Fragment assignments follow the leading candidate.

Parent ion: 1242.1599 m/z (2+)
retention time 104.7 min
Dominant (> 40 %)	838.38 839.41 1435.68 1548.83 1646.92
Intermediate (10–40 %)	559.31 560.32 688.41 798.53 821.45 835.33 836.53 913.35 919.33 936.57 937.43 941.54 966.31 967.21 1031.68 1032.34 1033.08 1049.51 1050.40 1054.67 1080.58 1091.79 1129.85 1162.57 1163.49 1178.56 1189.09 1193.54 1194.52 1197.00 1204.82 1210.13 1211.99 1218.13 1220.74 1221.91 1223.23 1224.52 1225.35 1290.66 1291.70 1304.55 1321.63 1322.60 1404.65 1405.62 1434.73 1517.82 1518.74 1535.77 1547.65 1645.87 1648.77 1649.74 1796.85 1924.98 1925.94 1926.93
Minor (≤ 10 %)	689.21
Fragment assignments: y6 838.38 | y7 +Q 966.31 | y9 +NL 1193.54 | y10 +Q 1321.63 | y11 +I 1434.73 | y13 +TI 1648.77 | y15 +EF 1924.98 | b3 +[TMT6plex]-TLD 559.31 | b4 +E 688.41 | b5 +F 835.33 | b6 +T 936.57 | b7 +I 1049.51 | b8 +I 1162.57 | b9 +Q 1290.66 | b10 +N 1404.65 | b11 +L 1517.82 | b12 +Q 1645.87 | y6-NH3 821.45 | b4 M+1 689.21 | y6 M+1 839.41 | b7 M+1 1050.40 | b9 M+1 1291.70 | b11 M+1 1518.74 | y13 M+1 1649.74
Peptide call: [TMT6plex]-TLDEFTIIQNLQPQYQFR
Reliability: 0.99
Runners-up: none found
Mods: a TMT 6/10/11-plex tag on the N-terminus
Molecular formula: C111[13C]4H176N27[15N]O33
Monoisotopic mass: 2482.3059 Da
Mass error: -0.3 ppm
Explained intensity: 40%
Species: Homo sapiens
Precursor neutral mass: 2482.305 Da
Order not shown by the fragments: T1-D3, P13-R18

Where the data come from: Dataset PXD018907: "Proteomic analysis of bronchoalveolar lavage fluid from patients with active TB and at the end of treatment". Sample source (organism): Homo sapiens. Experimental condition: material: bronchoalveolar lavage fluid supernatant; mixed groups: active TB pretreatment and end of treatment in one TMT set; extract: albumin and IgG depleted, C18 StageTip fractionated peptides; fraction: fraction 6. Protein digestion was performed with trypsin. How were the spectra acquired? On Orbitrap Fusion Lumos, using CID. The fragment scans are low resolution (about ±0.5 m/z).